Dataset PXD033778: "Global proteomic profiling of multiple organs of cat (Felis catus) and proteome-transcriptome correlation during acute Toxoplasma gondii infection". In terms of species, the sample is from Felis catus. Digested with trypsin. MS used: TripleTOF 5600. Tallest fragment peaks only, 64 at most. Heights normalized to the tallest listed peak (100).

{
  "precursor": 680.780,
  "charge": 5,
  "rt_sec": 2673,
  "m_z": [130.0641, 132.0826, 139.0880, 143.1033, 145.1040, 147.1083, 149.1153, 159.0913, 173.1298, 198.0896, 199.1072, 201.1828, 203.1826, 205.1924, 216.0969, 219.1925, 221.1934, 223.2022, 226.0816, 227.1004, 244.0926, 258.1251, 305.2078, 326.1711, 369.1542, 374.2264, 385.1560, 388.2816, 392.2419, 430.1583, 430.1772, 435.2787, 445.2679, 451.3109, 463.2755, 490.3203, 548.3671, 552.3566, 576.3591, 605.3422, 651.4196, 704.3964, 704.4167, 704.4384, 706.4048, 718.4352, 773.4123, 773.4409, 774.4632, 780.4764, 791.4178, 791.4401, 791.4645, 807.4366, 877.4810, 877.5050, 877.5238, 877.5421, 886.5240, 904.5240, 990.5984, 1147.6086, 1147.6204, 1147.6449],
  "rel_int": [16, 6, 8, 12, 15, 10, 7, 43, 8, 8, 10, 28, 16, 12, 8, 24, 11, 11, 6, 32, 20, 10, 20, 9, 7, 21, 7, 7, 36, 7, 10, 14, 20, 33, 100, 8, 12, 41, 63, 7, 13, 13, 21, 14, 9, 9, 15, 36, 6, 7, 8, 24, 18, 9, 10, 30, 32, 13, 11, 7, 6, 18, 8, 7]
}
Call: [iTRAQ8plex]-SALQSINEWAAQTTDGK[iTRAQ8plex]LPEVTK[iTRAQ8plex], confident
Calculated monoisotopic mass: 3398.8814 Da | Intensity explained: 56% | Cleavages seen: 13 of 22 | Source protein: Serpin H1 (SERPINH1, A0ABI7YBK5) | Residues: 226-248 | Species: Felis catus | Precursor neutral mass: 3398.864 Da | Residues whose order the peaks leave open: N7-E8, W9-K17
Labelled peaks: imm W at 159.0913, int. PE-CO at 199.1072, int. QS at 216.0969, int. PE at 227.1004, tag ion at 305.2078, b1 at 392.2419, a2 at 435.2787, b2-H2O at 445.2679, y1 at 451.3109, b2 at 463.2755, int. GK[iTRAQ8plex] at 490.3203, a3 at 548.3671, y2 at 552.3566, b3 at 576.3591, y3 at 651.4196, b4 at 704.4167, int. DGK[iTRAQ8plex]L at 718.4352, b5-H2O at 773.4409, y4 at 780.4764, b5 at 791.4645, y5 at 877.5238, b6-H2O at 886.5240, b6 at 904.5240, y6 at 990.5984, b8 at 1147.6204